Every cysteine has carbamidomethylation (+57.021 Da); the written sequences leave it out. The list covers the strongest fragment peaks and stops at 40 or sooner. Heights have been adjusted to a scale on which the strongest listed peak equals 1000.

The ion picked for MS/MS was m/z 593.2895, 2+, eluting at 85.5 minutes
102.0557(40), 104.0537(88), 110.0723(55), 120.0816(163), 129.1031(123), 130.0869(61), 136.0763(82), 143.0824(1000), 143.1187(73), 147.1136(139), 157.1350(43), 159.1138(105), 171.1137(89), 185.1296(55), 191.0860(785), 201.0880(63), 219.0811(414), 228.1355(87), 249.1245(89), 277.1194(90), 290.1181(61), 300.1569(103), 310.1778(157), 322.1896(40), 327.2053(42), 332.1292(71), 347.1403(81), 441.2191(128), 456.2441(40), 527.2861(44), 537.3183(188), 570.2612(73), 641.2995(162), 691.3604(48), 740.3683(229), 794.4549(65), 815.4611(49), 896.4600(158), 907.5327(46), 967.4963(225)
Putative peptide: SMAGVVAEMYK (99%)
Mods: none; Error: +6.3 ppm; Explained intensity: 63%; From protein: Mitochondrial thiamine pyrophosphate carrier 1 (CRC1, Q5A967); Protein's organism: Candida albicans; Residues the ladder does not order: S1-M2
Fragment annotation: 102.0557 [imm. E]; 104.0537 [imm. M]; 129.1031 [y(1)-18]; 130.0869 [y(1)-17]; 136.0763 [imm. Y]; 143.1187 [int VA-28]; 147.1136 [y(1)]; 171.1137 [int VA]; 191.0860 [a(2)]; 201.0880 [int AE]; 219.0811 [b(2)]; 228.1355 [int AGV]; 290.1181 [b(3)]; 300.1569 [int VAE]; 310.1778 [y(2)]; 327.2053 [int AGVV]; 332.1292 [int AEM]; 347.1403 [b(4)]; 441.2191 [y(3)]; 570.2612 [y(4)]; 641.2995 [y(5)]; 740.3683 [y(6)]; 896.4600 [y(8)]; 967.4963 [y(9)]

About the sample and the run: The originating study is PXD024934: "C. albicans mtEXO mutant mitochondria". The origin of the sample is Candida albicans. Conditions of this sample: material: isolated mitochondria; extract: FASP trypsin digest. The sample was digested using trypsin. Instrument = LTQ Orbitrap Elite; fragmentation = HCD.